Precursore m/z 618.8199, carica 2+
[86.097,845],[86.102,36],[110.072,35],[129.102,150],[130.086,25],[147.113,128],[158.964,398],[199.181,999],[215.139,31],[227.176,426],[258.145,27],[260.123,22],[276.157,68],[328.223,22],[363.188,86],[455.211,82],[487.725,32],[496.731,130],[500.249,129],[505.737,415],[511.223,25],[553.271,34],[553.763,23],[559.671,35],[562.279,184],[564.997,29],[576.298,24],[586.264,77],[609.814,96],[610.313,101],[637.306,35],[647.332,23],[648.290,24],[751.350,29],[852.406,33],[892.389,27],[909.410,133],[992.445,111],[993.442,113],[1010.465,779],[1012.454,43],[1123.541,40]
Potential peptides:
* IITGTNHHSEK (high, 99%)
Error: -0.5 ppm; Bonds covered: 10 of 10; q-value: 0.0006; Protein: Protein arginine N-methyltransferase 5 (PRMT5, O14744); Taxon: Homo sapiens; Precursor neutral mass: 1235.625 Da; Specificity: one end was not made by the enzyme; Order not shown by the fragments: none
Explained peaks:
a2	199.18
imm. L/I	86.10
y9	1010.47
b2	227.18
y9++	505.74
y10++	562.28
y1-H2O	129.10
y8	909.41
y9-H2O++	496.73
y4	500.25
y1	147.11
y9-NH3	993.44
precursor-NH3++	610.31
precursor-H2O++	609.81
y3	363.19
y8++	455.21
y2	276.16
y10	1123.54
imm. H	110.07
y5	637.31
y10-H2O++	553.27
y7	852.41
int IT	215.14
y6	751.35
y8-NH3	892.39
y2-H2O	258.15
y1-NH3	130.09
y10-NH3++	553.76
int TGT	260.12
b3	328.22

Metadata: Biological source: Homo sapiens. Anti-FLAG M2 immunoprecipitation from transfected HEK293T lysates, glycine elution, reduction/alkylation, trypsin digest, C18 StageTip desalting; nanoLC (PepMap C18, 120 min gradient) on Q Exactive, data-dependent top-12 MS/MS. Experimental condition: strain: HEK293T; material: cells (anti-FLAG immunoprecipitate); treatment: empty vector control; time: 48 h after transfection; extract: glycine eluate, trypsin digest. Proteolysis was carried out with trypsin. Which instrument and fragmentation? Q Exactive and HCD.